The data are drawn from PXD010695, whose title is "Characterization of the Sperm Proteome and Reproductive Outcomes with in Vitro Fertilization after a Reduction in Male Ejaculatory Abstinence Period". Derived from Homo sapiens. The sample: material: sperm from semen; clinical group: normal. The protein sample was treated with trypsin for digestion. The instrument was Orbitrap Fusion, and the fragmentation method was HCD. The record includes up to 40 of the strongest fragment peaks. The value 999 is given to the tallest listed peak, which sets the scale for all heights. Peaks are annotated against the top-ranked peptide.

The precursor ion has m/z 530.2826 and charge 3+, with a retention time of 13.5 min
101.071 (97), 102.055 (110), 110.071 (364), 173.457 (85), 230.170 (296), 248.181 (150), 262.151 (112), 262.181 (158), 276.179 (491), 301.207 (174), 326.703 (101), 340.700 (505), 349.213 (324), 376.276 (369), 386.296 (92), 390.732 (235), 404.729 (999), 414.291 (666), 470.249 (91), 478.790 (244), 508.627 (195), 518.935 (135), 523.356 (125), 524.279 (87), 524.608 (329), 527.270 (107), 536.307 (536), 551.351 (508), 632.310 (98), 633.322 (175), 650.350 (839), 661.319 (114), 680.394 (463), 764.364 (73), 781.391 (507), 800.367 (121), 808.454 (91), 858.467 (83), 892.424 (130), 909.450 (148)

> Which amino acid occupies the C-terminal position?
Lysine (K).

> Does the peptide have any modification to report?
Yes, namely a TMT 6/10/11-plex tag on the N-terminus, carbamidomethylation on C8 and a TMT 6/10/11-plex tag on K9.

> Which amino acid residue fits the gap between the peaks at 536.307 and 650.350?
Delta = 114.043; match: asparagine (N) (residue mass 114.043).

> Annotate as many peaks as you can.
101.071 -> Q immonium, 102.055 -> E immonium, 110.071 -> H immonium, 230.170 -> tag ion, 276.179 -> b3 2+, 301.207 -> b1, 340.700 -> b4 2+, 376.276 -> y1, 386.296 -> a2, 404.729 -> b5 2+, 414.291 -> b2, 470.249 -> b6 2+, 523.356 -> a3, 524.279 -> p-H2O 3+, 524.608 -> p-NH3 3+, 527.270 -> b7 2+, 536.307 -> y2, 551.351 -> b3, 633.322 -> y3-NH3, 650.350 -> y3, 680.394 -> b4, 764.364 -> y4-NH3, 781.391 -> y4, 808.454 -> b5, 892.424 -> y5-NH3, 909.450 -> y5

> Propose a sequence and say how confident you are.
[+229.1629]-AIHEQMNC[+57.0215]K[+229.1629], 99%

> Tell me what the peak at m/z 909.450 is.
That peak, m/z 909.450, is y5: the last 5 residues (QMNCK), charge 1+.

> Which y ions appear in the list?
y1, y2, y3, y4 and y5.

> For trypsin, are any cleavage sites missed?
No missed sites.

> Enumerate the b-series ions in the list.
b1, b2, b3, b4, b5, b6 and b7.